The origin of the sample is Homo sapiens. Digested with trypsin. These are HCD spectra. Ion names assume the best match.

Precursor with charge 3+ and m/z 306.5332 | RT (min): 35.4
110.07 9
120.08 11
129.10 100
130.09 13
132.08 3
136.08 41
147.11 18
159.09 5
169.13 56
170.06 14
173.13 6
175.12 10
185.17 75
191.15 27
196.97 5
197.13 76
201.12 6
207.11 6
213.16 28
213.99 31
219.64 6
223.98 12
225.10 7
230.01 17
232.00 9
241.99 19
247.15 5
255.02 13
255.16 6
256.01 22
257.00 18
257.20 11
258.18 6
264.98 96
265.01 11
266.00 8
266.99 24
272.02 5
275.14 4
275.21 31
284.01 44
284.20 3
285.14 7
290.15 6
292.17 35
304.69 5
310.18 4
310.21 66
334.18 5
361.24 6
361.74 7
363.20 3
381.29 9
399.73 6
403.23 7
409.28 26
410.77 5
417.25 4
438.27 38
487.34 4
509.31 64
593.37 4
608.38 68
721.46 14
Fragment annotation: y1 (147.11), y2 (275.21), y3 (438.27), y3^2 (219.64), y4 (509.31), y4^2 (255.16), y5 (608.38), y5^2 (304.69), y6 (721.46), y6^2 (361.24), y7^2 (410.77), b2 (197.13), b3 (310.21), b4 (409.28), y1-H2O (129.10), y1-NH3 (130.09), y2-H2O (257.20), y2-NH3 (258.18), a2 (169.13), a4 (381.29), internal VI-CO (185.17), internal VI (213.16), internal IVA (284.20), internal YK (292.17), internal VAY (334.18), internal AYK (363.20), imm(Y) (136.08)
Candidate sequences:
- PVIVAYKK (high)
Modifications: none
Molecular formula: C45H76N10O10
Precursor error: +3.5 ppm
Cleavages seen: 7 of 7
From protein: Dolichyl-diphosphooligosaccharide--protein glycosyltransferase subunit 1 (RPN1, P04843)